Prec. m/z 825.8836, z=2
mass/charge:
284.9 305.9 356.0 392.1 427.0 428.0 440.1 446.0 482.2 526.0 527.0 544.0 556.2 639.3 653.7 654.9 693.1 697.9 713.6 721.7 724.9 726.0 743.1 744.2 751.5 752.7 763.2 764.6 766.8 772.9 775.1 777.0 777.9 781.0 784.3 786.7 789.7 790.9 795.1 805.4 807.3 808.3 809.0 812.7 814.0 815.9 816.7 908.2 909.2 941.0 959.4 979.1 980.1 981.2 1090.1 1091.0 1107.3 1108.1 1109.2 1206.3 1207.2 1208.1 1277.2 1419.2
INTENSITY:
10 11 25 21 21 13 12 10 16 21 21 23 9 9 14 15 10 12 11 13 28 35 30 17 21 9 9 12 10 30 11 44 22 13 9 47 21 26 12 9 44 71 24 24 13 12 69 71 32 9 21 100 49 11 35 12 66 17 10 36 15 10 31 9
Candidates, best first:
* SNTAAVQATNDDASASK, 99%
Modifications: none
Monoisotopic mass: 1649.7493 Da
Error: +2.0 ppm
Intensity explained: 50%
Bond coverage: 8 of 16
Neutral mass: 1649.753 Da
Order not shown by the fragments: S1-A4, D11-A13, S14-K17
Explained peaks: 392.1: y4; 693.1: y7; 807.3: y8; 908.2: y9; 979.1: y10; 1107.3: y11; 1206.3: y12; 1277.2: y13; 639.3: y13++; 544.0: b6; 743.1: b8; 284.9: b3-H2O; 356.0: b4-H2O; 427.0: b5-H2O; 526.0: b6-H2O; 527.0: b6-NH3; 654.9: b7-NH3; 816.7: prec-H2O++; 744.2: b8 13C; 909.2: y9 13C; 980.1: y10 13C; 1108.1: y11 13C; 1207.2: y12 13C

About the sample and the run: The peptides result from digestion with trypsin. Fragmentation = CID. Fragment masses are of low resolution, good to about 0.5 m/z.